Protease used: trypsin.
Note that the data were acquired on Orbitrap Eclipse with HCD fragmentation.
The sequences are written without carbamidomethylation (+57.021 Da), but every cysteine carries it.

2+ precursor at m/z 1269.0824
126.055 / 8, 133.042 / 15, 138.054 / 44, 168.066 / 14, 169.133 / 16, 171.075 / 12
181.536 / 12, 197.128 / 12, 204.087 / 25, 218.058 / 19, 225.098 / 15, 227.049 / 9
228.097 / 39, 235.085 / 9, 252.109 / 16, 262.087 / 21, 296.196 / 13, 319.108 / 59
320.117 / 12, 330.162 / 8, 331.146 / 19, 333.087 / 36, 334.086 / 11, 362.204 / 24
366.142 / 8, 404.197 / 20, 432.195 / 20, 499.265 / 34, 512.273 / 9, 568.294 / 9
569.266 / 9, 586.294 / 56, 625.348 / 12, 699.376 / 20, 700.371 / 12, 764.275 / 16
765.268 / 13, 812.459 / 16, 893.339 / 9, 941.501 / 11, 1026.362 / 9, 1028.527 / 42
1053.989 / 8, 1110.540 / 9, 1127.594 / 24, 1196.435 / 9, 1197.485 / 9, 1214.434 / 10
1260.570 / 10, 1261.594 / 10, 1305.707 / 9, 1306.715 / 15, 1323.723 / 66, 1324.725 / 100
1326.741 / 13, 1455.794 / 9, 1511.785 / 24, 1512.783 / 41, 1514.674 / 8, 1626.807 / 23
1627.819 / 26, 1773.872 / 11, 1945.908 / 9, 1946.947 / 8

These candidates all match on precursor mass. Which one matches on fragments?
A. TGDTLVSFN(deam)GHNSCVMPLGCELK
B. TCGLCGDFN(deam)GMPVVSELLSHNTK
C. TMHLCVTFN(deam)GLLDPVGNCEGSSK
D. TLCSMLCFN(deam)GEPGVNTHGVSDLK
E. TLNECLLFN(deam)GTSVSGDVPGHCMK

Chosen: B (TCGLCGDFN(deam)GMPVVSELLSHNTK).

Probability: 0.99
Peak assignments: immonium C(cam) (133.04); PV-CO internal (169.13); PV internal (197.13); CG internal (218.06); SH internal (225.10); HN internal (252.11); b2 (262.09); PVV internal (296.20); b3 (319.11); SEL internal (330.16); CGD internal (333.09); y3 (362.20); a4 (404.20); b4 (432.20); y4 (499.27); PVVSE internal (512.27); y5-H2O (568.29); y5-NH3 (569.27); y5 (586.29); y6 (699.38); b7 (764.28); y7 (812.46); b8-H2O (893.34); y8 (941.50); b9 (1026.36); y9 (1028.53); y10 (1127.59); b11-H2O (1196.44); b11 (1214.43); precursor-NH3(2+) (1260.57); y12-H2O (1305.71); y12-NH3 (1306.72); y12 (1323.72); y12 isotope (1324.73); y14 (1511.79); y14 isotope (1512.78); y15 (1626.81); y15 isotope (1627.82); y16 (1773.87); y18 (1945.91)